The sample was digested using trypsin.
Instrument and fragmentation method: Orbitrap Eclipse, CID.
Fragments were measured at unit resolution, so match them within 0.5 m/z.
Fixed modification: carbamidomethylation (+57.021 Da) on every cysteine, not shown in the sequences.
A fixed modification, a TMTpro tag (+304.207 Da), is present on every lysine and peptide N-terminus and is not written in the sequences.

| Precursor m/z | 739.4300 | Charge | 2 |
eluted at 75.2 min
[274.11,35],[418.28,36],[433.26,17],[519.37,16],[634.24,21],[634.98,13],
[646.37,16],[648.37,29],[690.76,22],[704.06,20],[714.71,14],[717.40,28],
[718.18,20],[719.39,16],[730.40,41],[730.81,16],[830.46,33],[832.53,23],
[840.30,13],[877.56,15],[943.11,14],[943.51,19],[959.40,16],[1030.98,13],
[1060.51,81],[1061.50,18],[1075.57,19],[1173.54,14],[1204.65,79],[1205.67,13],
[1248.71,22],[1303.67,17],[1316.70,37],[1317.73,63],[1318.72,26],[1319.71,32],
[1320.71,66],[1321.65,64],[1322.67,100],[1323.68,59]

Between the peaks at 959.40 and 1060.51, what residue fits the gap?
The separation is 101.11, consistent with threonine (T) at residue mass 101.05.

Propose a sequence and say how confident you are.
#1 LTEALTAAEVR: 99%

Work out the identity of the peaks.
y2 at 274.11; b1 at 418.28; b2 at 519.37; y6 at 646.37; b3 at 648.37; b4 at 719.39; p-H2O 2+ at 730.40; y8 at 830.46; b5 at 832.53; y9 at 959.40; y10 at 1060.51; y10 isotope at 1061.50; b8 at 1075.57; b9 at 1204.65; b9 isotope at 1205.67; b10 at 1303.67

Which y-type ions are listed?
y2, y6, y8, y9 and y10.

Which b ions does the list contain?
b1, b2, b3, b4, b5, b8, b9 and b10.